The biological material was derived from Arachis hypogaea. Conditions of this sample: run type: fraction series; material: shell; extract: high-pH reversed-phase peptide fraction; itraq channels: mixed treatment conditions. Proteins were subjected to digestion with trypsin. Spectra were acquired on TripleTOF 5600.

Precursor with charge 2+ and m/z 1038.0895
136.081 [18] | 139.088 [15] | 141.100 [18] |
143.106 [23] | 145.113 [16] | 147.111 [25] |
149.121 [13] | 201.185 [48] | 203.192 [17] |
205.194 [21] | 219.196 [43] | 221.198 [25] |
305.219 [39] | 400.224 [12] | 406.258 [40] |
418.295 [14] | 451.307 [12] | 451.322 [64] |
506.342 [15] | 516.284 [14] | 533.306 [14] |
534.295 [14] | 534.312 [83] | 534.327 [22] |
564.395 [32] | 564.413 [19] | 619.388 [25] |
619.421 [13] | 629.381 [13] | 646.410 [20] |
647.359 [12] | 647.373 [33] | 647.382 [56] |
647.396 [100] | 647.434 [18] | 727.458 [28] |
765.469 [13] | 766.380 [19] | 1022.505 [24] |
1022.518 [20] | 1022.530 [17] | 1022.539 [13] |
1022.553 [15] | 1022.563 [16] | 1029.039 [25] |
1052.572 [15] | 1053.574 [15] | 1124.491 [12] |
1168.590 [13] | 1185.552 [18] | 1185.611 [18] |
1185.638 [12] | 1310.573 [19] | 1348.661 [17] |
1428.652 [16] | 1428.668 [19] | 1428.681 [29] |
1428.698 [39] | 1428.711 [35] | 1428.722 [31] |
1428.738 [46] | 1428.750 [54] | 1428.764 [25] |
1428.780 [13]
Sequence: (itraq8)-TQLPYDYYYLK(itraq8)
Estimated confidence: almost certain, 99%
Mods: an iTRAQ 8-plex tag on the N-terminus and an iTRAQ 8-plex tag on K11; Calculated monoisotopic mass: 2074.1237 Da; Cleavages seen: 8 of 10; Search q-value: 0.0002; Precursor neutral mass: 2074.164 Da; Stretches of unproven order: P4-D6
Fragment annotation:
mz,ion
451.322,y1 +K(itraq8)
564.395,y2 +L
727.458,y3 +Y
1053.574,y5 +YY
1428.738,y8 +PYD
406.258,b1 +(itraq8)-T
534.312,b2 +Q
647.396,b3 +L
1022.539,b6 +PYD
1185.611,b7 +Y
1348.661,b8 +Y
629.381,b3-H2O
1168.590,b7-NH3
1029.039,p-H2O 2+